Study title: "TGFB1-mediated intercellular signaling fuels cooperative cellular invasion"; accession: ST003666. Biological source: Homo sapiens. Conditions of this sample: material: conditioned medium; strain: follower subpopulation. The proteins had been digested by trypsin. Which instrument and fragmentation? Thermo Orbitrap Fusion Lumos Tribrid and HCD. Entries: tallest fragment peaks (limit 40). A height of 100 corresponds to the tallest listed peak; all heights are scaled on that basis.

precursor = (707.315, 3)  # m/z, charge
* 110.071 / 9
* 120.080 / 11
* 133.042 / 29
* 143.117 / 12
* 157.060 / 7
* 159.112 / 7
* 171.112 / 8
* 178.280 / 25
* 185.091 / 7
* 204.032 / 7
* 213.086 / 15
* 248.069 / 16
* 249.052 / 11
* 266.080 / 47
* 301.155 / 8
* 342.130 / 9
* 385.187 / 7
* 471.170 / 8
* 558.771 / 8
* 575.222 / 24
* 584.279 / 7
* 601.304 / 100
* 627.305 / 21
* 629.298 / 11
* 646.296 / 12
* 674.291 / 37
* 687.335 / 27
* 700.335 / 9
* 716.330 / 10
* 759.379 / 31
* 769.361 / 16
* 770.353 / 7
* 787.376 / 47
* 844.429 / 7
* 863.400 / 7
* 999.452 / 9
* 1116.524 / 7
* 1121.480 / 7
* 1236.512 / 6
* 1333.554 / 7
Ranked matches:
* RC(cam)EEVIPDEEFDPQNSR	confident, 99%
Mods: carbamidomethylation on C2; Molecular formula: C87H134N26O34S; Share of listed intensity explained: 64%; Bond coverage: 8 of 16; Taxon: Homo sapiens; Measured neutral mass: 2118.923 Da; Cleavage: one end was not made by the enzyme; Order not shown by the fragments: R1-E4, P13-R17
Peak assignments:
* 110.071 / 9 <?>
* 120.080 / 11 <immonium F>
* 133.042 / 29 <immonium C(cam)>
* 143.117 / 12 <?>
* 157.060 / 7 <?>
* 159.112 / 7 <?>
* 171.112 / 8 <?>
* 178.280 / 25 <?>
* 185.091 / 7 <int PD-CO>
* 204.032 / 7 <?>
* 213.086 / 15 <int PD>
* 248.069 / 16 <?>
* 249.052 / 11 <?>
* 266.080 / 47 <?>
* 301.155 / 8 <y5++>
* 342.130 / 9 <int PDE>
* 385.187 / 7 <b6-H2O++>
* 471.170 / 8 <int PDEE>
* 558.771 / 8 <?>
* 575.222 / 24 <b4>
* 584.279 / 7 <y5-NH3>
* 601.304 / 100 <y5>
* 627.305 / 21 <?>
* 629.298 / 11 <?>
* 646.296 / 12 <a5>
* 674.291 / 37 <b5>
* 687.335 / 27 <?>
* 700.335 / 9 <?>
* 716.330 / 10 <y6>
* 759.379 / 31 <a6>
* 769.361 / 16 <b6-H2O>
* 770.353 / 7 <b6-NH3>
* 787.376 / 47 <b6>
* 844.429 / 7 <?>
* 863.400 / 7 <y7>
* 999.452 / 9 <b8>
* 1116.524 / 7 <?>
* 1121.480 / 7 <y9>
* 1236.512 / 6 <y10>
* 1333.554 / 7 <y11>